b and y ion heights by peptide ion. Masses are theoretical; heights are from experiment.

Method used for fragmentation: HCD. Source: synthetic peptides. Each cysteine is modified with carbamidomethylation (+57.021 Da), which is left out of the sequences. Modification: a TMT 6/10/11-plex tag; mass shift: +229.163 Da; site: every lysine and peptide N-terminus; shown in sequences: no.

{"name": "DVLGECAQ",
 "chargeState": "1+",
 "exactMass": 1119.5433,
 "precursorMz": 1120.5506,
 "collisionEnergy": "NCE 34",
 "data": [[345.197, 100, "b1"], [444.266, 87, "b2"], [557.350, 55, "b3"], [743.414, 44, "b5"], [614.371, 34, "b4"], [903.444, 27, "b6"], [974.481, 11, "b7"], [147.076, 4, "y1"], [378.144, 4, "y3"], [218.114, 2, "y2"], [677.292, 1, "y6"]]}

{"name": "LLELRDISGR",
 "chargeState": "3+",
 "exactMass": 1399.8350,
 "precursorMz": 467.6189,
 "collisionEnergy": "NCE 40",
 "data": [[408.738, 100, "y7++"], [585.381, 87, "b3"], [343.254, 68, "b1"], [432.257, 67, "y4"], [456.338, 67, "b2"], [547.283, 57, "y5"], [175.119, 43, "y1"], [319.172, 39, "y3"], [485.300, 36, "b6++"], [529.801, 14, "y9++"], [613.869, 13, "b9++"], [232.140, 11, "y2"], [698.465, 10, "b4"], [427.787, 7, "b5++"], [352.196, 6, "y6++"], [473.259, 4, "y8++"], [541.842, 4, "b7++"], [816.469, 1, "y7"], [969.593, 1, "b6"]]}

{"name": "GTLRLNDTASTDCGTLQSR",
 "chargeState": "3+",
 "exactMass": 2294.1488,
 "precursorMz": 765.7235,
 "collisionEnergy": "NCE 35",
 "data": [[500.293, 100, "b7++"], [821.393, 59, "y7"], [737.889, 55, "b12++"], [1296.585, 41, "y12"], [175.119, 36, "y1"], [1124.500, 23, "y10"], [661.363, 18, "y6"], [896.938, 18, "b15++"], [262.151, 14, "y2"], [586.335, 14, "b9++"], [936.420, 14, "y8"], [1037.468, 14, "y9"], [1061.026, 14, "b18++"], [1195.537, 14, "y11"], [329.216, 9, "b4++"], [388.239, 9, "b2"], [390.210, 9, "y3"], [442.779, 9, "b6++"], [550.817, 9, "b8++"], [629.851, 9, "b10++"], [680.375, 9, "b11++"], [846.415, 9, "b14++"], [953.481, 9, "b16++"], [954.466, 9, "y17++"], [503.294, 5, "y4"], [817.904, 5, "b13++"], [999.578, 5, "b7"]]}